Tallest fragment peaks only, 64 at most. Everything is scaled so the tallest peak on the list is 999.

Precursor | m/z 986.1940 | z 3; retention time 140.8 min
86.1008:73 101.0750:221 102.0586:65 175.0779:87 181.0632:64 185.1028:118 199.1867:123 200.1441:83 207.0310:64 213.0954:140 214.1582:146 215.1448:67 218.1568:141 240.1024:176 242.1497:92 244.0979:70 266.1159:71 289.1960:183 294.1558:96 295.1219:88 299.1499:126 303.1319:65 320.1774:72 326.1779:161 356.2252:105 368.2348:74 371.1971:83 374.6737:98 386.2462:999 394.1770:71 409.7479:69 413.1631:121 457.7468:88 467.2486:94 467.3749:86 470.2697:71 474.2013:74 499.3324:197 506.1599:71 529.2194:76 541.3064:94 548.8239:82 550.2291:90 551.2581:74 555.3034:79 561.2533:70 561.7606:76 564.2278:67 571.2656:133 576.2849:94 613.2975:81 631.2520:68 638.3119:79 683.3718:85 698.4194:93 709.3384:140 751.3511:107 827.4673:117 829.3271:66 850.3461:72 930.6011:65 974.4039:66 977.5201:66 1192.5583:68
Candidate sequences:
1. IASGQM(ox)FGPDTAVELQLLELEQAIPAAK - 0.90
Modifications: oxidation on M6 | Molecular formula: C131H214N32O43S | Theoretical neutral mass: 2955.5263 Da | Precursor mass error: +11.4 ppm | Bonds covered: 8 of 27 | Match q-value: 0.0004 | Observed mass: 2955.560 Da
Interpreted peaks: 86.1008 [imm L/I] | 101.0750 [imm Q] | 102.0586 [imm E] | 200.1441 [y2-H2O] | 218.1568 [y2] | 289.1960 [y3] | 356.2252 [internal-LLE] | 368.2348 [y4-H2O] | 371.1971 [internal-ELQ] | 386.2462 [y4] | 470.2697 [internal-VELQ] | 499.3324 [y5] | 613.2975 [internal-PDTAVE] | 698.4194 [y7] | 751.3511 [b7] | 827.4673 [y8] | 1192.5583 [b12]

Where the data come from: Sample details: organism: Leptospira biflexa; strain: serovar Patoc strain Patoc 1 (Paris); fraction: gel section 9. The digestion used trypsin. Which instrument? Q Exactive.